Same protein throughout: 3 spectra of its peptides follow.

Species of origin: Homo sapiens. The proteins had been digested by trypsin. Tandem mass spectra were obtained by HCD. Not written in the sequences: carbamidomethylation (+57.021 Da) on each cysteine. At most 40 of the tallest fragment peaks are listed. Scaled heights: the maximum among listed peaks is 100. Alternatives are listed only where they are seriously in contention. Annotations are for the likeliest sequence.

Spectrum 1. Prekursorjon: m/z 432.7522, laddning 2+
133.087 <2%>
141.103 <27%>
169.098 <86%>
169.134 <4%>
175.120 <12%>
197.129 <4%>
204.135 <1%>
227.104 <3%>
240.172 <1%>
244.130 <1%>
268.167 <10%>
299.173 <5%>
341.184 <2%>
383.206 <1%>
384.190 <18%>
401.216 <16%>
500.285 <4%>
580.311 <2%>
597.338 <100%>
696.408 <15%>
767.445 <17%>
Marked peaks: 175.120 y1+ +R; 401.216 y3+ +PE; 500.285 y4+ +V; 597.338 y5+ +P; 299.173 y5++; 696.408 y6+ +V; 767.445 y7+ +A; 169.098 b2+ +PA; 268.167 b3+ +V; 383.206 y3-H2O+; 384.190 y3-NH3+; 580.311 y5-NH3+; 141.103 a2+; 240.172 a3+; 169.134 internal VP-CO; 197.129 internal VP; 227.104 internal PE
Peptide candidates:
1) PAVPVPER	0.99

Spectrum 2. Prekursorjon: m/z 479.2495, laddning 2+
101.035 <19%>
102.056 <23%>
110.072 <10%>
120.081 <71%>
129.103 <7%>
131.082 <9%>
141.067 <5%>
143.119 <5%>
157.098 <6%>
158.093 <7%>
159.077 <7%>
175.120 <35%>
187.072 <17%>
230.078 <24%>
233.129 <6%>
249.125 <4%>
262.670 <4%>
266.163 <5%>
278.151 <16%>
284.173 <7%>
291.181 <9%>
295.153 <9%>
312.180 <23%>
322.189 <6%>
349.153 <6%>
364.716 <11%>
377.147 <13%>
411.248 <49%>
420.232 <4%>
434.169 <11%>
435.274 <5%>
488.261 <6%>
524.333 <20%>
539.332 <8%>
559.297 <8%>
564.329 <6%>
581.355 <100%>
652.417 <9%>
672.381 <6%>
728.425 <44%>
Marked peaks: 175.120 y1+ +R; 312.180 y2+ +H; 411.248 y3+ +V; 524.333 y4+ +I; 262.670 y4++; 581.355 y5+ +G; 291.181 y5++; 728.425 y6+ +F; 364.716 y6++; 101.035 b1+ +[+43.0058]-G; 230.078 b2+ +E; 377.147 b3+ +F; 434.169 b4+ +G; 158.093 y1-NH3+; 295.153 y2-NH3+; 564.329 y5-NH3+; 420.232 y7-H2O++; 349.153 a3+; 102.056 immonium E; 110.072 immonium H; 120.081 immonium F
Peptide candidates:
1) [+43.0058]-GEFGIVHR	0.99

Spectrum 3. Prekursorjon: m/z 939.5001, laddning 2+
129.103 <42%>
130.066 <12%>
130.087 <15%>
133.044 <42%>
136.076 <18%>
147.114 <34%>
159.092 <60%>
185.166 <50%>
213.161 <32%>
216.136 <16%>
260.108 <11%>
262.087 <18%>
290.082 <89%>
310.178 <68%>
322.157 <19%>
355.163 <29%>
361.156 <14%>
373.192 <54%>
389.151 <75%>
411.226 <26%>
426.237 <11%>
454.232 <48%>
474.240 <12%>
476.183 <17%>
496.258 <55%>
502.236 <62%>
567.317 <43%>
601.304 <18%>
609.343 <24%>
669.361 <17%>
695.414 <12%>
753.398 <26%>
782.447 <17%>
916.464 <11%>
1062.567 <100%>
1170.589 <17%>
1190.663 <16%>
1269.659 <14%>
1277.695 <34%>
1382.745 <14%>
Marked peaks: 147.114 y1+ +K; 310.178 y2+ +Y; 496.258 y3+ +W; 609.343 y4+ +I; 1062.567 y9+; 1190.663 y10+ +K; 1277.695 y11+ +S; 213.161 b2+ +LV; 373.192 b3+ +C; 502.236 b4+ +E; 601.304 b5+ +V; 1170.589 b11+; 1269.659 b12+ +V; 1382.745 b13+ +I; 129.103 y1-H2O+; 130.087 y1-NH3+; 185.166 a2+; 474.240 a4+; 216.136 internal SK; 260.108 internal VC; 262.087 internal CE-CO; 290.082 internal CE; 355.163 internal PGAE; 389.151 internal VCE; 454.232 internal PGAEV; 476.183 internal CEVS; 567.317 internal PGAEVI; 133.044 immonium C(cam); 136.076 immonium Y; 159.092 immonium W
Peptide candidates:
1) LVCEVSKPGAEVIWYK	0.99

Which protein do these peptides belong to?
Titin (TTN, Q8WZ42).